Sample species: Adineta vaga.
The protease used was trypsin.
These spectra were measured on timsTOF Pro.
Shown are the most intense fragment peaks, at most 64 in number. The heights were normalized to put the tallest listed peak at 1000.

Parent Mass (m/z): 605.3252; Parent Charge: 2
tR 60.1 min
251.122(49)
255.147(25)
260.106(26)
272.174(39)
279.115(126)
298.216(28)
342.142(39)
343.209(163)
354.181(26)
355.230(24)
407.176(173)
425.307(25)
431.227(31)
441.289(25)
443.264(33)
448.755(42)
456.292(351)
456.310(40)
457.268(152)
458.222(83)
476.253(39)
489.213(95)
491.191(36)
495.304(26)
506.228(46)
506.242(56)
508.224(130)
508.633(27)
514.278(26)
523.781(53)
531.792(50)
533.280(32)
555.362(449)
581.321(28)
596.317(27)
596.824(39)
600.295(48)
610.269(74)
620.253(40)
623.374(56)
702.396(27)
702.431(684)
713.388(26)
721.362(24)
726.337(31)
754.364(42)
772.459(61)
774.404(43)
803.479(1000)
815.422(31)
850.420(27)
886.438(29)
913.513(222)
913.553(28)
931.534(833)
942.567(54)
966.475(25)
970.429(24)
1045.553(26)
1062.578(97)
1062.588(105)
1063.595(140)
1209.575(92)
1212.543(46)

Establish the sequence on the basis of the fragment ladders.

Neutral mass 1208.636 Da (precursor m/z 605.3252, 2+).

y ladder, starting at 19.018 for water plus a proton, read from the C-terminus:
y2 272.174: +253.156 = possibly P + R (order not shown)
y3 343.209: +71.035 = A
y4 456.292: +113.083 = L/I
y5 555.362: +99.070 = V
y6 702.431: +147.069 = F
y7 803.479: +101.048 = T
y8 931.534: +128.055 = Q
y9 1062.578: +131.044 = M
Going from the last y ion to the whole peptide (MH+): 147.07 = F

b ladder, read from the N-terminal end, beginning with a proton (1.007):
b2 279.115: +278.108 = possibly D + Y, or F + M (order not shown)
b3 407.176: +128.061 = Q
b4 508.224: +101.048 = T
b6 754.364: +246.140 = possibly F + V (order not shown)

Reading, N- to C-terminus: FMQTFVLA[gap 253.156] (unresolved stretches are given as masses). L is written for L/I.

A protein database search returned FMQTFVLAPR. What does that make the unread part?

253.156: PR, 253.154 by calculation
The peptide's calculated mass is 1208.638 Da.

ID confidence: firm
What each peak is:
y7	803.479
y8	931.534
y6	702.431
y5	555.362
y4	456.292
b3	407.176
y3	343.209
y8-H2O++	457.268
b4	508.224
b2	279.115
y9	1062.578
y9++	531.792
a2	251.122
b6	754.364
QTFV internal	476.253
precursor-H2O++ M+1	596.824
y2	272.174
b4-NH3	491.191
precursor-H2O++	596.317
b7-NH3	850.420
MQ internal	260.106
y9-NH3	1045.553
y2-NH3	255.147